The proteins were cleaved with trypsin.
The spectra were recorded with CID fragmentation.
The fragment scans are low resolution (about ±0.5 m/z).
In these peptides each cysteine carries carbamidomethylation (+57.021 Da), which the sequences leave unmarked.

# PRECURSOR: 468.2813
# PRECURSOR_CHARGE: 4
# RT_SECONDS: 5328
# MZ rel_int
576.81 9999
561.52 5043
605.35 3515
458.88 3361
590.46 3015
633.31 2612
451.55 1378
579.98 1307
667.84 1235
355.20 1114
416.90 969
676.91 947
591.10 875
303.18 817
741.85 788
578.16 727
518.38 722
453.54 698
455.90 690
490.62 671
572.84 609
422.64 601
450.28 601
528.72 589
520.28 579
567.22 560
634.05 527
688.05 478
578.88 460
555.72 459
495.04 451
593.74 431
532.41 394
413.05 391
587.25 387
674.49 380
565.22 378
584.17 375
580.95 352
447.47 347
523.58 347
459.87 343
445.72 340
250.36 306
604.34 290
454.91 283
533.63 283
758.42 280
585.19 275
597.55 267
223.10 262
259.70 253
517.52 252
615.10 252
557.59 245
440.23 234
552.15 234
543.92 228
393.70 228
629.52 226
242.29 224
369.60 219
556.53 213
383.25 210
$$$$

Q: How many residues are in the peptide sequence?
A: Residue count: 16.

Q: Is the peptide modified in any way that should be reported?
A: Modified: yes (a heavy SILAC label on K2 and a heavy SILAC label on K16).

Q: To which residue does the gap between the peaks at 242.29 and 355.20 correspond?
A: Delta = 112.91; match: leucine or isoleucine (L/I) (residue mass 113.08).

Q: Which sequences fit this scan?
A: LK[+8.0142]EVPVHVELISYISK[+8.0142] (near certain)

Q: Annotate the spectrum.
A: 242.29 y2+; 303.18 y5++; 355.20 y3+; 518.38 y4+; 576.81 b10++; 605.35 y5+; 633.31 b11++; 667.84 b12-H2O++; 674.49 b6+; 676.91 b12++

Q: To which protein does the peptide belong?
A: Uncharacterized protein (NWMN_0647, A0A0H3K6N5), residues 82 to 97.

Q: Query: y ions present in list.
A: y2, y3, y4 and y5.

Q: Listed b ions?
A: b6, b10, b11 and b12.